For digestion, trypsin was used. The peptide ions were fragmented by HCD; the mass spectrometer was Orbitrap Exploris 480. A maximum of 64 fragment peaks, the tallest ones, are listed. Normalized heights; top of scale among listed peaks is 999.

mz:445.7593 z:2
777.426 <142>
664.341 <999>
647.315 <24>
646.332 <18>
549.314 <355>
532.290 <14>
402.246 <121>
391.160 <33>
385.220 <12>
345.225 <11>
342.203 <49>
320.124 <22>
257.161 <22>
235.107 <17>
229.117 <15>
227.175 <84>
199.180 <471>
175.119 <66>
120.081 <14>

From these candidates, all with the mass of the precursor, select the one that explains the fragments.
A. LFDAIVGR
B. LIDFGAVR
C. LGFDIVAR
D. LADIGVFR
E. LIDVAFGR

Choice B (LIDFGAVR). Matched fragment ions of the b and y series: 2 for A, 8 for B, 3 for C, 2 for D and 6 for E.

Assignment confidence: 0.99
Assigned peaks: {"120.08": "immonium F", "175.12": "y1", "199.18": "a2", "227.18": "b2", "229.12": "int ID", "257.16": "y2-NH3", "320.12": "int DFG", "342.20": "b3", "345.23": "y3", "385.22": "y4-NH3", "391.16": "int DFGA", "402.25": "y4", "532.29": "y5-NH3", "549.31": "y5", "646.33": "y6-H2O", "647.32": "y6-NH3", "664.34": "y6", "777.43": "y7"}